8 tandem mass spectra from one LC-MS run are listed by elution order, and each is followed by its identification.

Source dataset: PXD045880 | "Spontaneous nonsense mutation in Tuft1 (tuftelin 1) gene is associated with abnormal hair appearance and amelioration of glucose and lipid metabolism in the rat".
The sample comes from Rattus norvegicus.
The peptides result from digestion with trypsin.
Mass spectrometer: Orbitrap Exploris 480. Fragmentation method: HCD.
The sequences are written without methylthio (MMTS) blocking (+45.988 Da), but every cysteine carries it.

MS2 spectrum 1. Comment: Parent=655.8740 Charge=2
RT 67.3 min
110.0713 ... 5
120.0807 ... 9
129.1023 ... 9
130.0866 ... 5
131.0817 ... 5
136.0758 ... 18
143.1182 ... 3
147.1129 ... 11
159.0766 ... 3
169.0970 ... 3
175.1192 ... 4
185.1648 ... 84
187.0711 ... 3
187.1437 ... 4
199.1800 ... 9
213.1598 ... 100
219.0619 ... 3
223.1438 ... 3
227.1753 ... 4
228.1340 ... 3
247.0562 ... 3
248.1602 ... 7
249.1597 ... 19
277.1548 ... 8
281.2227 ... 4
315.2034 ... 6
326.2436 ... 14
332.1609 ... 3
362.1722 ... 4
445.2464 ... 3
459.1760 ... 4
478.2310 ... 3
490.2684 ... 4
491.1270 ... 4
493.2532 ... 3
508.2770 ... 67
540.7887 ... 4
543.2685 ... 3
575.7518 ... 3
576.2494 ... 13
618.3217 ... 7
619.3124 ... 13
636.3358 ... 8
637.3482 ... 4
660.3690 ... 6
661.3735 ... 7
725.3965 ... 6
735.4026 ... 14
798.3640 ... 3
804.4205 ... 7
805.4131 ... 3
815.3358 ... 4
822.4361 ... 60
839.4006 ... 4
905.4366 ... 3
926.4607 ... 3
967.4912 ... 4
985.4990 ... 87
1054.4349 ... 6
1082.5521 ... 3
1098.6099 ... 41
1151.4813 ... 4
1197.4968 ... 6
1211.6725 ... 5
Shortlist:
1. VLIYSVQPYTK 0.99
Molecular formula: C63H99N13O17
Annotation: y(1) = 147.1129, y(2) = 248.1602, y(4) = 508.2770, y(5) = 636.3358, y(6) = 735.4026, y(7) = 822.4361, y(8) = 985.4990, y(8)++ = 493.2532, y(10) = 1211.6725, b(2) = 213.1598, b(3) = 326.2436, y(1)-H2O = 129.1023, y(1)-NH3 = 130.0866, y(4)-H2O = 490.2684, y(5)-H2O = 618.3217, y(5)-NH3 = 619.3124, y(7)-H2O = 804.4205, y(7)-NH3 = 805.4131, y(8)-H2O = 967.4912, y(9)-H2O++ = 540.7887, a(2) = 185.1648, int(LI-CO) = 199.1800, int(LI) = 227.1753, int(VQ) = 228.1340, int(IY-CO) = 249.1597, int(IY) = 277.1548, int(PYT) = 362.1722, int(YSVQ) = 478.2310, Y immonium = 136.0758

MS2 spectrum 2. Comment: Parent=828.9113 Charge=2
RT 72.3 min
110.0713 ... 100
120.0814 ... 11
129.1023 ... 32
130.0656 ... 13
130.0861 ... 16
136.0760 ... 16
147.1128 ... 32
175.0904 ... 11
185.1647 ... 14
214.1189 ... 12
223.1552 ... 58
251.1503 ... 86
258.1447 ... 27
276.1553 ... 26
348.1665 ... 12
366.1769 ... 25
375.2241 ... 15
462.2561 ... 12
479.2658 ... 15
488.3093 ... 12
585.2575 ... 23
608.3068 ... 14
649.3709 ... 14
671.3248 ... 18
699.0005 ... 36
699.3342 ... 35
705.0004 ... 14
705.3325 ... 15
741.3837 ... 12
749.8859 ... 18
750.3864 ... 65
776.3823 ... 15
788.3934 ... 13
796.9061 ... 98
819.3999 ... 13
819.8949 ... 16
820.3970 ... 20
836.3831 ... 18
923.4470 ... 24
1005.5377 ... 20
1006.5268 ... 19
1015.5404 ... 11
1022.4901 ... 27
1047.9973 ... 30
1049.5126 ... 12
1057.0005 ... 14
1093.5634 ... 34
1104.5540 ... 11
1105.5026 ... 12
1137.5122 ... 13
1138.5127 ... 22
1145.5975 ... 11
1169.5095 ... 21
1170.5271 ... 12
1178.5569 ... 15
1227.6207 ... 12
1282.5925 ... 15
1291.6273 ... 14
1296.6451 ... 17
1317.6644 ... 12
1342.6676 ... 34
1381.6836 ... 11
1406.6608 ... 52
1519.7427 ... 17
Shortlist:
1. HLDLENNWM[Oxidation]LVEK 0.99
Molecular formula: C73H113N19O23S | Protein match: Adenosine kinase (Adk, Q64640)
Annotation: y(1) = 147.1128, y(2) = 276.1553, y(3) = 375.2241, y(4) = 488.3093, y(8) = 1049.5126, y(9) = 1178.5569, y(10) = 1291.6273, y(11) = 1406.6608, y(12) = 1519.7427, b(2) = 251.1503, b(3) = 366.1769, b(4) = 479.2658, b(5) = 608.3068, b(7) = 836.3831, b(9) = 1169.5095, b(9)++ = 585.2575, b(10) = 1282.5925, y(1)-H2O = 129.1023, y(1)-NH3 = 130.0861, y(2)-H2O = 258.1447, y(11)-CH4SO = 1342.6676, b(3)-H2O = 348.1665, b(6)-NH3 = 705.3325, b(9)-CH4SO = 1105.5026, b(11)-CH4SO = 1317.6644, a(2) = 223.1552, precursor-CH4SO++ = 796.9061, precursor-H2O++ = 819.8949, precursor-NH3++ = 820.3970, H immonium = 110.0713

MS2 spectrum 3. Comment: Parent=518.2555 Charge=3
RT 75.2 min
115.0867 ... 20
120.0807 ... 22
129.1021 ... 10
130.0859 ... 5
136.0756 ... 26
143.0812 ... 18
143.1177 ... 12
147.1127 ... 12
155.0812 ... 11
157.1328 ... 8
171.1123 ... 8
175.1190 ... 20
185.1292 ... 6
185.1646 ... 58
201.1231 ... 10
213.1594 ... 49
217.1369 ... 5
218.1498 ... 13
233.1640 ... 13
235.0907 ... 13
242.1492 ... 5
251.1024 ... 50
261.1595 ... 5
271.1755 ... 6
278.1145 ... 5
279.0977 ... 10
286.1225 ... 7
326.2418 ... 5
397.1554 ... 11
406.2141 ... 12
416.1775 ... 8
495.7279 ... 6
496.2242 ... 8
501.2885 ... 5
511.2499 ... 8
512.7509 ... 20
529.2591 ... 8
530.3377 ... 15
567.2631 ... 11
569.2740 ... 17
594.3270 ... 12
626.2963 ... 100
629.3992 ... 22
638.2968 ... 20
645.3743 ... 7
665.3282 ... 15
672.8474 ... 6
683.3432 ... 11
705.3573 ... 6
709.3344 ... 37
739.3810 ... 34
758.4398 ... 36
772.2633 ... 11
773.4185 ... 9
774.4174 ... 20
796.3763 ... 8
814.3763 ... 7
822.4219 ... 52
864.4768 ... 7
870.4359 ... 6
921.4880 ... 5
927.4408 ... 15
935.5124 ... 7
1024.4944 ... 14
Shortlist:
1. AALDGTPGMIGYGMAK 0.99
Molecular formula: C67H109N17O21S2 | Protein match: Dihydropteridine reductase (Qdpr, P11348)
Annotation: y(1) = 147.1127, y(2) = 218.1498, y(4) = 406.2141, y(5) = 569.2740, y(6) = 626.2963, y(7) = 739.3810, y(9) = 927.4408, y(10) = 1024.4944, y(10)++ = 512.7509, b(2) = 143.0812, b(6) = 529.2591, b(9) = 814.3763, y(1)-H2O = 129.1021, y(1)-NH3 = 130.0859, y(2)-NH3 = 201.1231, b(6)-H2O = 511.2499, b(8)-H2O = 665.3282, a(2) = 115.0867, int(GYG) = 278.1145, int(PGM) = 286.1225, Y immonium = 136.0756
Further peaks fit a co-eluting peptide: VLLAAAVCTK, 2+, precursor 517.79. Ions: b(2) = 213.1594, b(3) = 326.2418, y(3) = 397.1554, y(4) = 496.2242, y(5) = 567.2631, y(6) = 638.2968, y(7) = 709.3344, y(8) = 822.4219

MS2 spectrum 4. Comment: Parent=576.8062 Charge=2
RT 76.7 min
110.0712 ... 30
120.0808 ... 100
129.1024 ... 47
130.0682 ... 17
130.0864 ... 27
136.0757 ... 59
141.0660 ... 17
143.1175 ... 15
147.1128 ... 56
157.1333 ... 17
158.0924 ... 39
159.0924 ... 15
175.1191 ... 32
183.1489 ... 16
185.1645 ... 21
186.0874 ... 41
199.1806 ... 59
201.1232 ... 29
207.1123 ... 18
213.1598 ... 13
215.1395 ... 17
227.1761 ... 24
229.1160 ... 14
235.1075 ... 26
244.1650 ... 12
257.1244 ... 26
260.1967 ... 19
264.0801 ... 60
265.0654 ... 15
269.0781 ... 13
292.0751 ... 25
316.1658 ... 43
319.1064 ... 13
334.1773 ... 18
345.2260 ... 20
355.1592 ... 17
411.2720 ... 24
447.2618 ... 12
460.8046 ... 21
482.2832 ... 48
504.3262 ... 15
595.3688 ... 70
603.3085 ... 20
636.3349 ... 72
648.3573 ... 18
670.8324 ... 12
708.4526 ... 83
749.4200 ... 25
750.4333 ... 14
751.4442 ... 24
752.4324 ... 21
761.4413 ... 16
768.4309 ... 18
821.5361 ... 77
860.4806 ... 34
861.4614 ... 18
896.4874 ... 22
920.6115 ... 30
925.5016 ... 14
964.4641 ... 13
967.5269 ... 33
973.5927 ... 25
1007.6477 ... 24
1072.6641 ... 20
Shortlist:
1. NAAFLPFSTGK 0.99
Molecular formula: C54H81N13O15 | Protein match: Cytochrome P450 2A1 (Cyp2a1, P11711)
Annotation: y(1) = 147.1128, y(6) = 636.3349, y(7) = 749.4200, y(8) = 896.4874, y(9) = 967.5269, b(2) = 186.0874, b(3) = 257.1244, y(1)-H2O = 129.1024, y(1)-NH3 = 130.0864, a(2) = 158.0924, F immonium = 120.0808

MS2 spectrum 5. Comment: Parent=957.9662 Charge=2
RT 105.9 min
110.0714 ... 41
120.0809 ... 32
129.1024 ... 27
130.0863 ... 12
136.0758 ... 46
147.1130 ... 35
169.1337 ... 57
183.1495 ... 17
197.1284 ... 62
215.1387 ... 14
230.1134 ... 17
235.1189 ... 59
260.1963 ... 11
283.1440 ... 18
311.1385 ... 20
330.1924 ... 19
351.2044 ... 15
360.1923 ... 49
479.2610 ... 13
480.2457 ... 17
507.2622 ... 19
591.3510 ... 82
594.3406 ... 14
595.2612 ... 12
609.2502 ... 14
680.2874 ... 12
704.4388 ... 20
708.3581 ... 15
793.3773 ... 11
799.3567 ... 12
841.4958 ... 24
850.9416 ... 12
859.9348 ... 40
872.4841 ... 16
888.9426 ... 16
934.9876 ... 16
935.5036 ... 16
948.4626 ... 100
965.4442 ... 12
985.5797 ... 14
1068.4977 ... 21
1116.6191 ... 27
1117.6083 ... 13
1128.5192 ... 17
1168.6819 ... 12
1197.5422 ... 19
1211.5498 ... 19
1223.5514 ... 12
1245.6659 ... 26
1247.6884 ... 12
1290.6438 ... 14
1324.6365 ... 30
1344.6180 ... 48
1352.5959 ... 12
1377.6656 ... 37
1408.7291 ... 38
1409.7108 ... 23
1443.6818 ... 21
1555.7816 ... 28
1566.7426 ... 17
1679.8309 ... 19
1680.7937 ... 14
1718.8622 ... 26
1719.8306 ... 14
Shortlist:
1. ELTQVFEFQLASEDMK 0.98
Molecular formula: C85H131N19O29S | Protein match: 3-alpha-hydroxysteroid dehydrogenase (Akr1c9, P23457)
Annotation: y(1) = 147.1130, y(5) = 609.2502, y(6) = 680.2874, y(7) = 793.3773, y(9) = 1068.4977, y(10) = 1197.5422, y(11) = 1344.6180, y(12) = 1443.6818, y(1)-H2O = 129.1024, y(1)-NH3 = 130.0863, a(2) = 215.1387, F immonium = 120.0809
Further peaks fit a co-eluting peptide: HPLTLEDVWDIDEGFK, 2+, precursor 957.48. Ions: b(2) = 235.1189, y(3) = 351.2044, y(4) = 480.2457, y(6) = 708.3581, y(10) = 1223.5514, y(11) = 1352.5959

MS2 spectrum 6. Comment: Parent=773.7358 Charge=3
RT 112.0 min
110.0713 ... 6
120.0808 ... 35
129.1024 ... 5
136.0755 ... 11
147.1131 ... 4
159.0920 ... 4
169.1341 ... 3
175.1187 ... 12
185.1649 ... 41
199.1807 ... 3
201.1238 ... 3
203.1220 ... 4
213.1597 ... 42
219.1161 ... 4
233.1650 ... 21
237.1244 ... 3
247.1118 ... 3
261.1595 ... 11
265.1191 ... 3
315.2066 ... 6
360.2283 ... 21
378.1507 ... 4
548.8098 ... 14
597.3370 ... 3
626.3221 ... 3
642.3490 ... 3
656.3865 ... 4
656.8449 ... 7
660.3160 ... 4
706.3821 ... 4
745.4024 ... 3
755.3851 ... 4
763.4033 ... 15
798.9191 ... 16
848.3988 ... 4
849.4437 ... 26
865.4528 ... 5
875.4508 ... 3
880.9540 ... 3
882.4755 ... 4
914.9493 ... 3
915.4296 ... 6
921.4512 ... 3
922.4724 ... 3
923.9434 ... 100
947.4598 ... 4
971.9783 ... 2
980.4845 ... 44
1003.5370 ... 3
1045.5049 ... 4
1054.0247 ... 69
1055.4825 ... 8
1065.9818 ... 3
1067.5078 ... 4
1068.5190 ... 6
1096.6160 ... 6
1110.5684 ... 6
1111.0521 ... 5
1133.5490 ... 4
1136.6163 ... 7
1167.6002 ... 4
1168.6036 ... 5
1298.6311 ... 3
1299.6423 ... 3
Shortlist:
1. VLFICTANVTDTIPEPLRDR 0.99
Molecular formula: C101H167N27O31S2 | Protein match: Lon protease homolog, mitochondrial (Lonp1, Q924S5)
Annotation: y(1) = 175.1187, y(5) = 656.3865, y(7) = 882.4755, y(9) = 1096.6160, y(9)++ = 548.8098, y(11)++ = 656.8449, y(12)++ = 706.3821, y(13)++ = 763.4033, y(14)++ = 798.9191, y(15)++ = 849.4437, y(16)++ = 923.9434, y(17)++ = 980.4845, y(18)++ = 1054.0247, y(19)++ = 1110.5684, b(2) = 213.1597, b(3) = 360.2283, y(7)-NH3 = 865.4528, y(16)-NH3++ = 915.4296, y(17)-NH3++ = 971.9783, y(18)-NH3++ = 1045.5049, a(2) = 185.1649, int(VT) = 201.1238, int(LF-CO) = 233.1650, int(LF) = 261.1595, F immonium = 120.0808

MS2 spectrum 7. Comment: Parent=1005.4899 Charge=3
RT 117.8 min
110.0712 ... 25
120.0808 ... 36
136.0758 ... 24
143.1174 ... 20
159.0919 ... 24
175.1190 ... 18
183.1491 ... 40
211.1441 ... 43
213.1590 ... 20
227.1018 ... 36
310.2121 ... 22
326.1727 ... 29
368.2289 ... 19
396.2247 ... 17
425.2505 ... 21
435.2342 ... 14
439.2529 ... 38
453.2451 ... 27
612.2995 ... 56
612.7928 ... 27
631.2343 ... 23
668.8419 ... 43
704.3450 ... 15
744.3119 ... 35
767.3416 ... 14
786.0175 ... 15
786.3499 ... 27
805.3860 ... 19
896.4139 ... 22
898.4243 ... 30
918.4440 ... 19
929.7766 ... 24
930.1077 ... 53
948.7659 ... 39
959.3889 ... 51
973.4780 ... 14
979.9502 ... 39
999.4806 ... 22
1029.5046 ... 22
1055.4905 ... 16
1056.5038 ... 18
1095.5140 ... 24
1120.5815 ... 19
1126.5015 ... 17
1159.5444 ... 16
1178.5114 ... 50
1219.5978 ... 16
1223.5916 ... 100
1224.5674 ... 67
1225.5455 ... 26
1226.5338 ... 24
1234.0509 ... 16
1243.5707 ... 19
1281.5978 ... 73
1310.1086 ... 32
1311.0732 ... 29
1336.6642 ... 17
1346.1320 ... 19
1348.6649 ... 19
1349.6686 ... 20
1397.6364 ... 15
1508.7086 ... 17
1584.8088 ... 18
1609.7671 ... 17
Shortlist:
1. GLGPAGPFEMVYWTGDIPAHDVWQQSR 0.90
Molecular formula: C138H196N36O39S | Protein match: Sphingomyelin phosphodiesterase (Smpd1, Q5XIA6)
Annotation: y(1) = 175.1190, y(5) = 704.3450, y(7) = 918.4440, y(8) = 1055.4905, y(10) = 1223.5916, y(10)++ = 612.2995, y(11) = 1336.6642, y(11)++ = 668.8419, y(13) = 1508.7086, y(14) = 1609.7671, y(14)++ = 805.3860, y(15)++ = 898.4243, y(16)++ = 979.9502, y(17)++ = 1029.5046, y(19)++ = 1159.5444, y(21)++ = 1281.5978, y(22)++ = 1310.1086, y(24)+++ = 929.7766, b(5) = 396.2247, b(6) = 453.2451, b(11) = 1056.5038, b(12) = 1219.5978, y(20)-NH3++ = 1224.5674, b(6)-H2O = 435.2342, a(2) = 143.1174, a(5) = 368.2289, a(6) = 425.2505, precursor-H2O+++ = 999.4806, int(IP-CO) = 183.1491, int(IP) = 211.1441, int(DIP) = 326.1727, int(PFEMVY) = 767.3416, H immonium = 110.0712, F immonium = 120.0808, Y immonium = 136.0758, W immonium = 159.0919, y(24)+++ isotope = 930.1077

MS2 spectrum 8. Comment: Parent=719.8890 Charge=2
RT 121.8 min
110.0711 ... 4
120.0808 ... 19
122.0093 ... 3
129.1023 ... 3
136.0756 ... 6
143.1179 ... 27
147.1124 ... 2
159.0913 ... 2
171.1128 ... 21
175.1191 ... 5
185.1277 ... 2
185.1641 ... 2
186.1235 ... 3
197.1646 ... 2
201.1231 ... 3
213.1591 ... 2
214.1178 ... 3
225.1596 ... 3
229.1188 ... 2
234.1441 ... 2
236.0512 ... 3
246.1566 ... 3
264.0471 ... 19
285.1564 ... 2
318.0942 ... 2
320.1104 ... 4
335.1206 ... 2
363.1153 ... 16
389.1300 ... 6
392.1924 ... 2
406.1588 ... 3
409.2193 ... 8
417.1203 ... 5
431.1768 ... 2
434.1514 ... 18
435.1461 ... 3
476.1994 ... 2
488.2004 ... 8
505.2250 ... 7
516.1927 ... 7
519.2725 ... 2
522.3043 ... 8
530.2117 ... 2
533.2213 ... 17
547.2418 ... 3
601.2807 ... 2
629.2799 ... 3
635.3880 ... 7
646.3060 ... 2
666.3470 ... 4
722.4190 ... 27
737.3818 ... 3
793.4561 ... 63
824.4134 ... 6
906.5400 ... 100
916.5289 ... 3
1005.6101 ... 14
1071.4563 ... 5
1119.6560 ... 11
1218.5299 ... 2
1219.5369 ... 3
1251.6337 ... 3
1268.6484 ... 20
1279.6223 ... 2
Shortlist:
1. AVCNVIASLIYAR 0.90
Molecular formula: C63H107N17O17S2 | Protein match: Cytochrome P450 2D3 (Cyp2d3, P12938)
Annotation: y(1) = 175.1191, y(2) = 246.1566, y(3) = 409.2193, y(4) = 522.3043, y(5) = 635.3880, y(6) = 722.4190, y(7) = 793.4561, y(8) = 906.5400, y(9) = 1005.6101, y(10) = 1119.6560, y(11) = 1268.6484, b(2) = 171.1128, b(3) = 320.1104, b(4) = 434.1514, b(5) = 533.2213, b(6) = 646.3060, y(3)-NH3 = 392.1924, y(11)-NH3 = 1251.6337, b(5)-NH3 = 516.1927, b(6)-NH3 = 629.2799, a(2) = 143.1179, a(4) = 406.1588, a(5) = 505.2250, int(IA) = 185.1277, int(VI-CO) = 185.1641, int(NV-CO) = 186.1235, int(SL) = 201.1231, int(VI) = 213.1591, int(NV) = 214.1178, int(CN-CO) = 236.0512, int(CN) = 264.0471, int(VCN) = 363.1153, int(CNVI) = 476.1994, Y immonium = 136.0756